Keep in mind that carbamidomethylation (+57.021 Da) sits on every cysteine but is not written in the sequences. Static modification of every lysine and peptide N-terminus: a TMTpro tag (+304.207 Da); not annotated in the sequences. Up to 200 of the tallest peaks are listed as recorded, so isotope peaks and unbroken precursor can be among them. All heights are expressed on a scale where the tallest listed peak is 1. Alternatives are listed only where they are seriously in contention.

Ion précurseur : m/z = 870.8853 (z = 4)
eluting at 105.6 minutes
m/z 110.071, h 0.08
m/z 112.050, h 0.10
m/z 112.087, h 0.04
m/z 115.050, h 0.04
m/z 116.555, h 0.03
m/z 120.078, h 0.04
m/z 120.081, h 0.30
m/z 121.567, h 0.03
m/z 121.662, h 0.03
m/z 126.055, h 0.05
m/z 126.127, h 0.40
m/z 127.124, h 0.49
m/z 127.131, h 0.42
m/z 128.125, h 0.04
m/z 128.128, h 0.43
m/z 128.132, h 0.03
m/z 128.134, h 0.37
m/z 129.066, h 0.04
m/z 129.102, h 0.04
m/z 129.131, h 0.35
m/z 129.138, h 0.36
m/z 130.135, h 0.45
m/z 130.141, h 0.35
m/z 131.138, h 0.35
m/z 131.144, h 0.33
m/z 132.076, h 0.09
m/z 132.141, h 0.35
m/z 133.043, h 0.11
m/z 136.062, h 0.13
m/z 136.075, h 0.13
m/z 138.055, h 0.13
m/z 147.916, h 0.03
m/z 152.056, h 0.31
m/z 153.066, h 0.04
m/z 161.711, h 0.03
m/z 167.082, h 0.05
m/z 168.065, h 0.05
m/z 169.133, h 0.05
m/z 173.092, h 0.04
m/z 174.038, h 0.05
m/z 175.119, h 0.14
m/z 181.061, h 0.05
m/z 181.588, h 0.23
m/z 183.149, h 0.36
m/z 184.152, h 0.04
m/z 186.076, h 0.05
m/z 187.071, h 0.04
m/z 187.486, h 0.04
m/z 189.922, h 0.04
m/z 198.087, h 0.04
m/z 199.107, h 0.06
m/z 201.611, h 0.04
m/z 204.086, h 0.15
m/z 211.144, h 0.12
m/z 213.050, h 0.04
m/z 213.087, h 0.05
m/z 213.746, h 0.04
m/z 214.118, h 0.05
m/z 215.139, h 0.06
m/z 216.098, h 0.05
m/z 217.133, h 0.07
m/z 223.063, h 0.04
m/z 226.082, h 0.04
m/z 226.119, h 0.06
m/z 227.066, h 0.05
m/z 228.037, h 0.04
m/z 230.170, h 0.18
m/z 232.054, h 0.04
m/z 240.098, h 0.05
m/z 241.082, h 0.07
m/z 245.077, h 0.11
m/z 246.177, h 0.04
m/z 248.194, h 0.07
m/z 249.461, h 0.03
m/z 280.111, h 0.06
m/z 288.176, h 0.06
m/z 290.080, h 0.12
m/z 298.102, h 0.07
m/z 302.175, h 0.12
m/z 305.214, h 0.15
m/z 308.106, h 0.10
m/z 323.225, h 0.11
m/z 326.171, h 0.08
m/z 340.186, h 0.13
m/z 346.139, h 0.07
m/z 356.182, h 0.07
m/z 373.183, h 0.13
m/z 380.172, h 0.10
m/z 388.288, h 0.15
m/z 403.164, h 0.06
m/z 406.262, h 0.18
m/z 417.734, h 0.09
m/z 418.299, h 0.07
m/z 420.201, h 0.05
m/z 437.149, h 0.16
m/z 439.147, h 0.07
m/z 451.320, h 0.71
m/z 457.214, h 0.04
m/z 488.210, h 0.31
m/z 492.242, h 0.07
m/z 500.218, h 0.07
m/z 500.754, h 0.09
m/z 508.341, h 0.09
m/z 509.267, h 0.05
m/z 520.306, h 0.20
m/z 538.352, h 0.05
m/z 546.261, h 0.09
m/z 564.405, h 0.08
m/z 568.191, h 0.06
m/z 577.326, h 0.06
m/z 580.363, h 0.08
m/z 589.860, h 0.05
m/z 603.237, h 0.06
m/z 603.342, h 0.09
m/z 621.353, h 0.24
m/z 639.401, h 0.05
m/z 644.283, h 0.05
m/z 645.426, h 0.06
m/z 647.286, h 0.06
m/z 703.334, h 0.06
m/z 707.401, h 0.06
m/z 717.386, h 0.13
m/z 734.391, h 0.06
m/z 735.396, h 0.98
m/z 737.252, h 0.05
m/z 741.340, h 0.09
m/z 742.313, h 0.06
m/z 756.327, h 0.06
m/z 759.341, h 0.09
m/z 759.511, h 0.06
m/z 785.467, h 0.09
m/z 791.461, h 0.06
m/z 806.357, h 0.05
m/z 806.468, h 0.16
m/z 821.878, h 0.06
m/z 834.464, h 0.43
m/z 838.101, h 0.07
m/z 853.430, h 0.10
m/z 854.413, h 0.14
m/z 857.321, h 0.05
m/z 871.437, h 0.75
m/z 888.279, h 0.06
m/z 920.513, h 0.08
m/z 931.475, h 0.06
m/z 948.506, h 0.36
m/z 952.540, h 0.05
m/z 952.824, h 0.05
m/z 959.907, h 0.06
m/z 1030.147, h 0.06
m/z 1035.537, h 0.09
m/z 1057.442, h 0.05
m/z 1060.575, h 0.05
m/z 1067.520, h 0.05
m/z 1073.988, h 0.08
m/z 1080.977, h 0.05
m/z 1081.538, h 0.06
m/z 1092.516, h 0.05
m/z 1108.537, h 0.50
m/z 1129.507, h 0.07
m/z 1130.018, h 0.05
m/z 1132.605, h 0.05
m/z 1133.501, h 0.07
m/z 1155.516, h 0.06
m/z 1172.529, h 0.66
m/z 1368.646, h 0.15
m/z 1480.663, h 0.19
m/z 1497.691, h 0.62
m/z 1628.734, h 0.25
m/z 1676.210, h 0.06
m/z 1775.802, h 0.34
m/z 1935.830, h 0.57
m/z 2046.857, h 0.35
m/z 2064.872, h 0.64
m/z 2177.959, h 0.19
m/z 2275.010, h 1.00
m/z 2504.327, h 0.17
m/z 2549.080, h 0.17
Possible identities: {"TNTNVNCPIECFMPLDVQADRDDS[+79.9663]RE": "99%"}
Formula: C133[13C]7H224N39[15N]2O54PS3; Precursor mass error: +0.1 ppm; Share of listed intensity explained: 62%; Backbone bonds with an ion: 8 of 25; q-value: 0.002; Protein match: Fibronectin (Fn1, P11276); Protein's organism: Mus musculus; Measured neutral mass: 3479.512 Da; Stretches of unproven order: P8-D20, R21-E26
Identified fragments: y19-H3PO4 2275.010, b4 735.396, y10-H3PO4 1172.529, y17-H3PO4 2064.872, y13-H3PO4 1497.691, y16-H3PO4 1935.830, b7 1108.537, reporter 127.124, reporter 130.135, b5 834.464, reporter 128.128, reporter 127.131, reporter 126.127, reporter 128.134, PI-CO internal 183.149, reporter 129.138, b6 948.506, reporter 132.141, reporter 130.141, reporter 129.131, reporter 131.138, y15-H3PO4 1775.802, reporter 131.144, y4-H3PO4 488.210, imm(F) 120.081, y14-H3PO4 1628.734, b3 621.353, b2 520.306, y18-H3PO4 2177.959, b1 406.262, y21-H3PO4 2549.080, ECF internal 437.149, a5 806.468, whole tag 305.214, PIE internal 340.186, y3-H3PO4 373.183, b4-H2O 717.386, PI internal 211.144, EC internal 290.080, imm(C(cam)) 133.043, CF internal 308.106, y6-H3PO4(2+) 380.172, b3-H2O 603.342, y6-H3PO4 759.341, PLD internal 326.171, a6 920.513, CPIE internal 500.218, CFM internal 439.147, b6-NH3 931.475, CF-CO internal 280.111, a4 707.401, IEC internal 403.164, PIECF internal 647.286, y5-H3PO4 603.237, ECFM internal 568.191, y11-H3PO4(2+) 644.283, y6 857.321, NV internal 214.118, NT internal 216.098, imm(R-NH3) 112.087, MPLD internal 457.214, PI-CO internal M+1 184.152, NT-H2O internal 198.087, AD internal 187.071, reporter 128.125, reporter 128.132

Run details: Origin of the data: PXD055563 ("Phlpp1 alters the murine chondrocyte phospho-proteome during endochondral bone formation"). Sample origin: Mus musculus. Sample conditions: material: chondrocytes; extract: phosphopeptide enriched (Fe-NTA); fraction: 06. Protein cleavage by trypsin. Source instrument: Orbitrap Fusion Lumos.